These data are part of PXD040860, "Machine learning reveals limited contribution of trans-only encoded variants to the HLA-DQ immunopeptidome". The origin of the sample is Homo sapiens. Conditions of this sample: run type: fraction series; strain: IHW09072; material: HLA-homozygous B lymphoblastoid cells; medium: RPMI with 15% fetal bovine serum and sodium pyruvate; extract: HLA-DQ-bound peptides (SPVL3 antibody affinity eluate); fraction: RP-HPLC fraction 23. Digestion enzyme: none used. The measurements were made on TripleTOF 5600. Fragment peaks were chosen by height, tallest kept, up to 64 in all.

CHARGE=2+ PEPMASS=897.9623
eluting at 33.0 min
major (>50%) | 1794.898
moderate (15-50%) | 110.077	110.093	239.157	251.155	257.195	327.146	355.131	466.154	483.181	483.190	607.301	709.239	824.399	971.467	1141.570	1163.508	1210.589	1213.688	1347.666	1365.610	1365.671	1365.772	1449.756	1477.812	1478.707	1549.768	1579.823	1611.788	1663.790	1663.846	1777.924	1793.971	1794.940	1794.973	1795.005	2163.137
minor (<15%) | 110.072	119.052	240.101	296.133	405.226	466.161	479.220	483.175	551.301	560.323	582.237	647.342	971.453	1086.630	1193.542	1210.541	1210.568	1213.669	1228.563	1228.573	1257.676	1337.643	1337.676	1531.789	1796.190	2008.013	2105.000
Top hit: [Gln->pyro-Glu]-QNEQVKNFVASHIANI (prob. 0.99)
PTMs: cyclisation to pyroglutamate on the N-terminus
Chemical formula: C79H123N23O25
Calculated monoisotopic mass: 1793.9060 Da
Share of listed intensity explained: 23%
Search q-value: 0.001
Fragment matches: 1213.669: y11; 355.131: b3 +[Gln->pyro-Glu]-QNE; 483.181: b4 +Q; 824.399: b7 +VKN; 971.453: b8 +F; 1141.570: b10 +VA; 1228.573: b11 +S; 1365.671: b12 +H; 1549.768: b14 +IA; 1663.846: b15 +N; 466.154: b4-NH3; 1210.589: b11-H2O; 1347.666: b12-H2O; 1531.789: b14-H2O; 110.072: immonium H